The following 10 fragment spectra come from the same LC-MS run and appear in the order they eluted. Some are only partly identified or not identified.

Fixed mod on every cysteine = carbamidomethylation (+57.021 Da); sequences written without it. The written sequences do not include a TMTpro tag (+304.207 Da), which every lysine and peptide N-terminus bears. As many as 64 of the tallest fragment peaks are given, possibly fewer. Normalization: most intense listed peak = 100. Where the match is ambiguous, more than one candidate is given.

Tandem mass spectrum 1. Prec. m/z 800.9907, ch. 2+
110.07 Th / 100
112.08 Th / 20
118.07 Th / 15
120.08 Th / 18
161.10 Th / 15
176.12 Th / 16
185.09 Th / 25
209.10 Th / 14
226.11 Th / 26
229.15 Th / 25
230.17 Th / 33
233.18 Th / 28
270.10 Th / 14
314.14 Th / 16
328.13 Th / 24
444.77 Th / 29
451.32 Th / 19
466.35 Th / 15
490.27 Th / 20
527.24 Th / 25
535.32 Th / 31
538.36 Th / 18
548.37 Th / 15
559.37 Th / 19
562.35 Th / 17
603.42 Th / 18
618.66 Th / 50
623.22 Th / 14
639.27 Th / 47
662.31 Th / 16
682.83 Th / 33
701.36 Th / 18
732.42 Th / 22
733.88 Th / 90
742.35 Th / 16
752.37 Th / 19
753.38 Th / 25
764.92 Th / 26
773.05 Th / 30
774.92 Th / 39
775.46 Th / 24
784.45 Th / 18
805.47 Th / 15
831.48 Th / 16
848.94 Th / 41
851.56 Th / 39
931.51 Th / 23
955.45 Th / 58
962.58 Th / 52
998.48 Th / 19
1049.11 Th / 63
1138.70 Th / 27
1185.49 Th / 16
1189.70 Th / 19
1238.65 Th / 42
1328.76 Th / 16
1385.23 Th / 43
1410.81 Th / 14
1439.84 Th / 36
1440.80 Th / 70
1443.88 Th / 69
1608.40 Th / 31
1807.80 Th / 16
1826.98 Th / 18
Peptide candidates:
#1 ASVSTVLTSK, 75%
Assignments: 451.32 is y1 | 538.36 is y2 | 851.56 is y5 | 1138.70 is y8 | 562.35 is b3 | 962.58 is b7 | 732.42 is b5-H2O | 831.48 is b6-H2O

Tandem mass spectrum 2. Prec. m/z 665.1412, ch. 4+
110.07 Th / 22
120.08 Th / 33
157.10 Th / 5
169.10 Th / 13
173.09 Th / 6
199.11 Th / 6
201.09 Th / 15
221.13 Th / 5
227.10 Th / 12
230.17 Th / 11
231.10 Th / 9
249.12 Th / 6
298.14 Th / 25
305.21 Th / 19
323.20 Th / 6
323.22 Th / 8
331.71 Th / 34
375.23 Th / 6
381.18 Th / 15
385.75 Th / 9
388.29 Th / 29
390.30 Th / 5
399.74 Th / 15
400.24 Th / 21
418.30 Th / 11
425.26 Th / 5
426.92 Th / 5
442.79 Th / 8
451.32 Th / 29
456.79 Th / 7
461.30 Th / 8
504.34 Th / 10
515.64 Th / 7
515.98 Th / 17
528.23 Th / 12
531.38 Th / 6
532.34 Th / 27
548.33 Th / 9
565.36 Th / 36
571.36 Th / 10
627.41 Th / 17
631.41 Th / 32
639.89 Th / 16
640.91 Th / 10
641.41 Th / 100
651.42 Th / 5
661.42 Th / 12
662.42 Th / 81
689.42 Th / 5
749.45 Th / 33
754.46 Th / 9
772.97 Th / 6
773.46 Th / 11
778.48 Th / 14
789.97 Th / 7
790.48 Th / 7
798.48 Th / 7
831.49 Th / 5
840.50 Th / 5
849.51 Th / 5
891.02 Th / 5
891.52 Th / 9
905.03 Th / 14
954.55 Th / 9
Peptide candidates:
#1 LNVFAKPEATEVSPNK with an M+1 precursor, 99%
Modified residues: only the fixed ones
Protein: Basal cell adhesion molecule (BCAM, P50895)
Residues: 141-156
Order not fixed by the main ion series: P7-E8
Assignments: 451.32 is y1 | 565.36 is y2 | 662.42 is y3 | 331.71 is y3++ | 749.45 is y4 | 375.23 is y4++ | 418.30 is b1 | 532.34 is b2 | 631.41 is b3 | 778.48 is b4 | 849.51 is b5 | 641.41 is b6++ | 754.46 is b8++ | 789.97 is b9++ | 840.50 is b10++ | 905.03 is b11++ | 954.55 is b12++ | 548.33 is y2-NH3 | 323.20 is y3-NH3++ | 831.49 is b5-H2O | 390.30 is a1 | 504.34 is a2 | 173.09 is int(AT) | 199.11 is int(PE-CO) | 201.09 is int(EA) | 227.10 is int(PE) | 231.10 is int(TE) | 298.14 is int(PEA) | 528.23 is int(PEATE) | 651.42 is int(FAK) | 120.08 is immonium F | 305.21 is cleaved tag

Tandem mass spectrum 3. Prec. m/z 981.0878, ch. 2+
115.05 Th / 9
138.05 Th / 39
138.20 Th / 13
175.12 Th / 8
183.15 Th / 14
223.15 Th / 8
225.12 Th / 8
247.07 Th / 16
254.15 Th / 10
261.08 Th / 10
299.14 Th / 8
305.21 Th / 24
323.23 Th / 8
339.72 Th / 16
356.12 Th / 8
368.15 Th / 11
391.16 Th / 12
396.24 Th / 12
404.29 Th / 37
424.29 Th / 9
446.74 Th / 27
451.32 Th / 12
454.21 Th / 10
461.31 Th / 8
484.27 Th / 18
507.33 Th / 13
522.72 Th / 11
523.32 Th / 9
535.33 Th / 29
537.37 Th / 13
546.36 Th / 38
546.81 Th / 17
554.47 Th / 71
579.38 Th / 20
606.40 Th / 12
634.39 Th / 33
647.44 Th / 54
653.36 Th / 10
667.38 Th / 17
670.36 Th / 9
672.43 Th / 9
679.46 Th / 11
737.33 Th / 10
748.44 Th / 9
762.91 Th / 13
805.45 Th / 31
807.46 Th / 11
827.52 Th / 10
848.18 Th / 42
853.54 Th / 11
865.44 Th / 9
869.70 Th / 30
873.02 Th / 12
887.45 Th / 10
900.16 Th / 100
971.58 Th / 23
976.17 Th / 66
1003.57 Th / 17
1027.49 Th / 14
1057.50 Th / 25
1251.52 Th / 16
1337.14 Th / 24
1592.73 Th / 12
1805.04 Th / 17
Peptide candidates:
#1 VMVNGPTTPIPVK, 99%
Modified residues: only the fixed ones
Protein: Pyruvate carboxylase, mitochondrial (PC, P11498)
Residues: 507-519
Order not fixed by the main ion series: P6-T7, T8-I10, P11-V12
Assignments: 451.32 is y1 | 647.44 is y3 | 404.29 is b1 | 535.33 is b2 | 634.39 is b3 | 748.44 is b4 | 805.45 is b5 | 1003.57 is b7 | 507.33 is a2 | 606.40 is a3 | 305.21 is cleaved tag

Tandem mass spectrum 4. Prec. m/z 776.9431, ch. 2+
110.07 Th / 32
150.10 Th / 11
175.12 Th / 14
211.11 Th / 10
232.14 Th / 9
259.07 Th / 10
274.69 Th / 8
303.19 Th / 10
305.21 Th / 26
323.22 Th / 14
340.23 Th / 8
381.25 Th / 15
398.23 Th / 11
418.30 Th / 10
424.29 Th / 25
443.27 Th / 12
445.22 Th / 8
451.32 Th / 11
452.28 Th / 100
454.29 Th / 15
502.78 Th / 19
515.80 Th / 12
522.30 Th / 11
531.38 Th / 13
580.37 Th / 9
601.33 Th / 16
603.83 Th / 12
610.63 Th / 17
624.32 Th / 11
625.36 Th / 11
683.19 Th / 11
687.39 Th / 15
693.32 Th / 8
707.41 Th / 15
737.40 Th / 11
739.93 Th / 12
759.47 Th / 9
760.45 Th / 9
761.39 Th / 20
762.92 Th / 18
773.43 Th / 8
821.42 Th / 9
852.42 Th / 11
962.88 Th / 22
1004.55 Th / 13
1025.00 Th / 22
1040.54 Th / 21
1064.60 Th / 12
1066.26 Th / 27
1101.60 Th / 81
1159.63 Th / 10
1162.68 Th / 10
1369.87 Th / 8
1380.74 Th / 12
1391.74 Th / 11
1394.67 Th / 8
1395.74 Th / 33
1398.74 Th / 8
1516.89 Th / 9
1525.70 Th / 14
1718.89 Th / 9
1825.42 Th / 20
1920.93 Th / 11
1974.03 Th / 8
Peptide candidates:
#1 FPPGILTQYGR, 99%
Modified residues: only the fixed ones
Protein: Amine oxidase [flavin-containing] B (MAOB, P27338)
Residues: 402-412
Order not fixed by the main ion series: P3-Y9
Assignments: 175.12 is y1 | 232.14 is y2 | 1004.55 is y9 | 502.78 is y9++ | 1101.60 is y10 | 452.28 is b1 | 424.29 is a1 | 381.25 is int(PGIL) | 305.21 is cleaved tag

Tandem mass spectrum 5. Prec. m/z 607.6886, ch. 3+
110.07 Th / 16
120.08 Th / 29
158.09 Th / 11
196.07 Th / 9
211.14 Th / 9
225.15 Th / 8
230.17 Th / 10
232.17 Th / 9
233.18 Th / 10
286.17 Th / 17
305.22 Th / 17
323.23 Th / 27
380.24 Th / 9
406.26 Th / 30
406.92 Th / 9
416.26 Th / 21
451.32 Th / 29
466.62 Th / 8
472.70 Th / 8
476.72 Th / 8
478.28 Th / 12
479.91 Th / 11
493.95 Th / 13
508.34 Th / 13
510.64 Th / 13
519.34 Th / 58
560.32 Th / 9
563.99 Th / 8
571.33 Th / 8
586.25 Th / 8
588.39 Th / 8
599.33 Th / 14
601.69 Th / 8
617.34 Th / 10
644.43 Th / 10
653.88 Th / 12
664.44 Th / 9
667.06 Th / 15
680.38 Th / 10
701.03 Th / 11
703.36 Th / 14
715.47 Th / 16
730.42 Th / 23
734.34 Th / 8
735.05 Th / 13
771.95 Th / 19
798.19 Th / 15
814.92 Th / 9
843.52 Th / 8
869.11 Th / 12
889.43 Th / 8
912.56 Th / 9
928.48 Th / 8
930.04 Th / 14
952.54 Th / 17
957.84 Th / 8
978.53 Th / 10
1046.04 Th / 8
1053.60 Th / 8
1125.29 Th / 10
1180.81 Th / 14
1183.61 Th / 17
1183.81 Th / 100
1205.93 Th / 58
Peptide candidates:
#1 TIPVQTFSNLQIR, 99%
Modified residues: only the fixed ones
Protein: Glial fibrillary acidic protein (GFAP, P14136)
Residues: 378-390
Order not fixed by the main ion series: P3-V4, T6-F7, S8-L10, Q11-R13
Assignments: 416.26 is y3 | 730.42 is y6 | 978.53 is y8 | 406.26 is b1 | 519.34 is b2 | 715.47 is b4 | 843.52 is b5 | 158.09 is y1-NH3 | 601.69 is prec-H2O+++ | 120.08 is immonium F | 305.22 is cleaved tag

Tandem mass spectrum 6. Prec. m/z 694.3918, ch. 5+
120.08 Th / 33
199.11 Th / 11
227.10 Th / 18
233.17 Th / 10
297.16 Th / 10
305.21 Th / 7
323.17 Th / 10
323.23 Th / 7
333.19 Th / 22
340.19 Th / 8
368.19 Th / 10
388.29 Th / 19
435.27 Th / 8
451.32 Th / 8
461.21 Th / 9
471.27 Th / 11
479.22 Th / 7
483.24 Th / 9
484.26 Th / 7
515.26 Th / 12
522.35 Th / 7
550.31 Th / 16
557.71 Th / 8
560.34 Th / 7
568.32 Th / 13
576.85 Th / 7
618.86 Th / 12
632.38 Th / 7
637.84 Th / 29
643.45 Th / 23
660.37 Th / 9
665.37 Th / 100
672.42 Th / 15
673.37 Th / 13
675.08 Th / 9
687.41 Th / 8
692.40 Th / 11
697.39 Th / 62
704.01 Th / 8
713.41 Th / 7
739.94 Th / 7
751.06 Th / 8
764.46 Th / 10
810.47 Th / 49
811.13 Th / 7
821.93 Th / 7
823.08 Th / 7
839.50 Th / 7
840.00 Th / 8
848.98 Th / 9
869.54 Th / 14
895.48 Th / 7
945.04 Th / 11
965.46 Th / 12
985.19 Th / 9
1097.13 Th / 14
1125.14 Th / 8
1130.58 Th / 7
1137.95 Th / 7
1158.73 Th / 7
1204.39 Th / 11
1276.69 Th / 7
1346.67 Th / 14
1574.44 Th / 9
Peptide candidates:
#1 GSTFLPEPLKPQAAFPPQSSLPPPAQR with an M+1 precursor, 90%
Modified residues: only the fixed ones
Protein: Synaptojanin-1 (SYNJ1, O43426)
Residues: 1233-1259
Order not fixed by the main ion series: G1-T3, P6-E7, P8-K10, P11-F15, P16-L21, P24-R27
Assignments: 471.27 is y4 | 568.32 is y5 | 665.37 is y6 | 333.19 is y6++ | 637.84 is y12++ | 811.13 is y20+++ | 550.31 is b3 | 697.39 is b4 | 810.47 is b5 | 840.00 is b10++ | 1097.13 is b15++ | 199.11 is int(PE-CO) | 227.10 is int(PE) | 297.16 is int(PQA) | 323.17 is int(PPQ) | 340.19 is int(LPE) | 368.19 is int(PQAA) | 515.26 is int(PQAAF) | 643.45 is int(PLK) | 869.54 is int(PEPLK) | 120.08 is immonium F | 305.21 is cleaved tag

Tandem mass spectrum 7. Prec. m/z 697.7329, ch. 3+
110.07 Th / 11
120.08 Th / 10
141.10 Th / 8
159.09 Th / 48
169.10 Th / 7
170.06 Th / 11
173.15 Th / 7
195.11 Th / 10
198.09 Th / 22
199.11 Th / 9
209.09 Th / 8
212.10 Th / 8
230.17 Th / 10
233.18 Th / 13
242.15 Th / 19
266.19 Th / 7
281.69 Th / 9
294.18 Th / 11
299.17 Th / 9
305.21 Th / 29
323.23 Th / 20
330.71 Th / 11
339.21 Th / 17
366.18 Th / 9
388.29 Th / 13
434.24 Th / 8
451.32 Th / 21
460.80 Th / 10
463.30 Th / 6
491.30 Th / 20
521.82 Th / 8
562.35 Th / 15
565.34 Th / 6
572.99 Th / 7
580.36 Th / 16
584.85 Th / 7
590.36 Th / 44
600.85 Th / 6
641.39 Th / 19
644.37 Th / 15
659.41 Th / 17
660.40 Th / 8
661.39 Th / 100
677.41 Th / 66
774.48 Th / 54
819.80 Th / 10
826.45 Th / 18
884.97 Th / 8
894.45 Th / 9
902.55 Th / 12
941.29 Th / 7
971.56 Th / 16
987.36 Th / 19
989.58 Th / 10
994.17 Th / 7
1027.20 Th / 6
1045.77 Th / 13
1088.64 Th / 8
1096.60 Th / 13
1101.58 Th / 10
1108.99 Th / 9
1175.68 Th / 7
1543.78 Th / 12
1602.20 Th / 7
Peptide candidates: no peptide assigned

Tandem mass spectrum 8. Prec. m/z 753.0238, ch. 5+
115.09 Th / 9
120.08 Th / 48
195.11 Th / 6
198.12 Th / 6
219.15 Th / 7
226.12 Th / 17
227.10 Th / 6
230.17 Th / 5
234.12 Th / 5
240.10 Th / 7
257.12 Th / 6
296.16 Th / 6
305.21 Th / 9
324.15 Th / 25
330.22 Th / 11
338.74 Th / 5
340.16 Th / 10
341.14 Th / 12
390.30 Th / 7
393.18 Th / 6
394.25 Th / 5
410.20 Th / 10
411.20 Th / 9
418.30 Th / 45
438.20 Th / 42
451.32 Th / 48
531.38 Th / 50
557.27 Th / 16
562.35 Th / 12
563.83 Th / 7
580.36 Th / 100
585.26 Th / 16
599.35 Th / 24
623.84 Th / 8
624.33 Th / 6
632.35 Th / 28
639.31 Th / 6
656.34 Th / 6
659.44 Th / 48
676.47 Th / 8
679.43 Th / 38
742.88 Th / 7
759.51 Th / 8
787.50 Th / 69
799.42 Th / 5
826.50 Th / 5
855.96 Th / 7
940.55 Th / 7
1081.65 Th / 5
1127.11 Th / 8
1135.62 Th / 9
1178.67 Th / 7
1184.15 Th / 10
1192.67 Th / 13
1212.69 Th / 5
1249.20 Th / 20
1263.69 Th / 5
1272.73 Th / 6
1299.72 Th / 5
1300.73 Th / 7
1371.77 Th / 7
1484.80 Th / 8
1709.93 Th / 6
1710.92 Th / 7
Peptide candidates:
#1 LIQQPQNASMFVNRPALGILPPENFVEK with an M+2 precursor, 80%
#2 LIQQPQNASMFVN(+0.98)RPALGILPPENFVEK with an M+1 precursor, 10%
A deamidated peptide is hard to tell from a heavier isotope of the unmodified one.
Protein: 4-aminobutyrate aminotransferase, mitochondrial (ABAT, P80404)
Residues: 115-142
Assignments (best match): 451.32 is y1 | 580.36 is y2 | 679.43 is y3 | 826.50 is y4 | 940.55 is y5 | 1263.69 is y8 | 632.35 is y8++ | 418.30 is b1 | 531.38 is b2 | 659.44 is b3 | 787.50 is b4 | 1135.62 is b18++ | 562.35 is y2-H2O | 623.84 is y8-NH3++ | 1127.11 is b18-NH3++ | 390.30 is a1 | 759.51 is a4 | 195.11 is int(PP) | 198.12 is int(QP-CO) | 226.12 is int(QP) | 227.10 is int(PE) | 257.12 is int(QQ) | 324.15 is int(PPE) | 340.16 is int(PQN) | 341.14 is int(PEN) | 411.20 is int(PQNA) | 438.20 is int(PPEN) | 585.26 is int(PPENF) | 120.08 is immonium F | 305.21 is cleaved tag

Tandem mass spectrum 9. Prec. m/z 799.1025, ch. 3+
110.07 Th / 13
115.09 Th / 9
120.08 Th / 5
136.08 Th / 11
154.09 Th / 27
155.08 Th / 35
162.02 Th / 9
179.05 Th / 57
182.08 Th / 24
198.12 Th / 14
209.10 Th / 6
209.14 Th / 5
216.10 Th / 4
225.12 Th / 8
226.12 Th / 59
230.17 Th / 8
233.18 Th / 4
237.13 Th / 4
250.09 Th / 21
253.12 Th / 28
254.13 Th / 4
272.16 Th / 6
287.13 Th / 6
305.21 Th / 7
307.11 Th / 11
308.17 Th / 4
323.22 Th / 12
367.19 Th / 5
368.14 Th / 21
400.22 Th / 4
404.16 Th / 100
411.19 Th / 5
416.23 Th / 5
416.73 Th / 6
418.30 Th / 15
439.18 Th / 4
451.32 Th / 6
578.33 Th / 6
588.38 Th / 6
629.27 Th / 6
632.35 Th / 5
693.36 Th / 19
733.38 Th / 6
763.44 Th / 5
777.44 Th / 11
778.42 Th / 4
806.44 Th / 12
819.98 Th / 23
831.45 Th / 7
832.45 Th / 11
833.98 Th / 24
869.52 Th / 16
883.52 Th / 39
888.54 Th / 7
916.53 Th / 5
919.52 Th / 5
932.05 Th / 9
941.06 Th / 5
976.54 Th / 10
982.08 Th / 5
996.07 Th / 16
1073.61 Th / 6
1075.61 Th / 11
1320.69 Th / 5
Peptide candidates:
#1 LCDLLGVPRPQLVPQPGAC with an M+1 precursor, 99%
Modified residues: only the fixed ones
Protein: Tubulin-specific chaperone D (TBCD, Q9BTW9)
Residues: 1174-1192
Order not fixed by the main ion series: P8-Q11
Assignments: 179.05 is y1 | 250.09 is y2 | 307.11 is y3 | 404.16 is y4 | 629.27 is y6 | 418.30 is b1 | 578.33 is b2 | 693.36 is b3 | 806.44 is b4 | 919.52 is b5 | 976.54 is b6 | 1075.61 is b7 | 777.44 is b11++ | 833.98 is b12++ | 883.52 is b13++ | 932.05 is b14++ | 996.07 is b15++ | 155.08 is int(PG) | 198.12 is int(PQ-CO) | 226.12 is int(PQ) | 305.21 is cleaved tag

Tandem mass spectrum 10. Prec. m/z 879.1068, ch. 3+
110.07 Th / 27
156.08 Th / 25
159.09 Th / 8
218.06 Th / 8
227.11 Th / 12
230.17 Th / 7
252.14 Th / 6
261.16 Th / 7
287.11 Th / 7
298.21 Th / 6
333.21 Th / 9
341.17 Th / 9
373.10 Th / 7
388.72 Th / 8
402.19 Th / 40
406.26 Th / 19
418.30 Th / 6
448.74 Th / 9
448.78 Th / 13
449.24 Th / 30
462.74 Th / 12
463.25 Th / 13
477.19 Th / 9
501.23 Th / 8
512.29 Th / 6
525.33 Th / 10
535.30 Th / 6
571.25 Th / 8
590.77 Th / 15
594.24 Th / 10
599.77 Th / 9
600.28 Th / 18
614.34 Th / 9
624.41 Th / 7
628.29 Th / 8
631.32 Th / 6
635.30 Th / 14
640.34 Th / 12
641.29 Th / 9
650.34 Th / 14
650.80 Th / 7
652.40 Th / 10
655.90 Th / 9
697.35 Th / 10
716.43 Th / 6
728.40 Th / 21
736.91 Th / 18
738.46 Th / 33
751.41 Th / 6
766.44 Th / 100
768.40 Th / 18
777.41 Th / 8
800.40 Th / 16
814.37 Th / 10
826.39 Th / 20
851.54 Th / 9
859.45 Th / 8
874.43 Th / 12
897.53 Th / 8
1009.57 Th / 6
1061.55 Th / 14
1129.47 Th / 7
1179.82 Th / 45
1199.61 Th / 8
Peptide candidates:
#1 FGMHFCGGTLISPEWVLTAAH, 75%
Assignments: 156.08 is y1 | 227.11 is y2 | 512.29 is y5 | 640.34 is b3 | 777.41 is b4 | 462.74 is b5++ | 599.77 is b8++ | 590.77 is b8-H2O++ | 641.29 is b9-H2O++ | 110.07 is immonium H | 159.09 is immonium W

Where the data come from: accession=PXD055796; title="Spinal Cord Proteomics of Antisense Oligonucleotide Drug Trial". The sample comes from Homo sapiens. The sample: run type: fraction series; material: spinal cord tissue; extract: high-pH reversed-phase peptide fraction; fraction: 28. The sample was digested using trypsin. Instrument and fragmentation method: Orbitrap Astral, HCD.